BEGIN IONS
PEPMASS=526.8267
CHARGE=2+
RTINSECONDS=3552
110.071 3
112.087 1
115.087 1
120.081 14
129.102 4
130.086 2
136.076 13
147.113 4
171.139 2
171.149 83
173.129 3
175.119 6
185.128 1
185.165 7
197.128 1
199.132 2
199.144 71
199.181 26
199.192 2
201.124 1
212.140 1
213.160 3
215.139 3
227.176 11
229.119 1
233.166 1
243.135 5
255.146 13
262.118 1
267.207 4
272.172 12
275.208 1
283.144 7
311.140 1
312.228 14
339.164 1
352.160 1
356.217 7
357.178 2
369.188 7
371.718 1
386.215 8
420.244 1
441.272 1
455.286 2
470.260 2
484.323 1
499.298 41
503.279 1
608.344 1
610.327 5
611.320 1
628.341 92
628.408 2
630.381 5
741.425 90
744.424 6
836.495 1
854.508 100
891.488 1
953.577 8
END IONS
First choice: VVIIEINPR (prob. 99%)
Monoisotopic mass: 1051.6390 Da
Error: -0.1 ppm
Intensity explained: 87%
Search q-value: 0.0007
Organism: Dehalobacter restrictus
Neutral mass: 1051.639 Da
Ion assignments:
  112.09 Imm-R-NH3
  171.15 a2
  175.12 y1
  185.17 int. VI-CO
  199.14 b2
  199.18 int. II-CO
  213.16 int. VI
  215.14 int. IE-CO
  227.18 int. II
  243.14 int. IE
  255.15 y2-NH3
  272.17 y2
  312.23 b3
  339.16 int. EIN-H2O
  356.22 int. IIE
  357.18 int. EIN
  369.19 y3-NH3
  386.22 y3
  455.29 int. VIIE
  470.26 int. IEIN
  499.30 y4
  610.33 y5-H2O
  611.32 y5-NH3
  628.34 y5
  741.43 y6
  836.50 y7-H2O
  854.51 y7
  953.58 y8

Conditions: The protein sample was treated with trypsin for digestion. These are HCD spectra acquired on Orbitrap Exploris 480.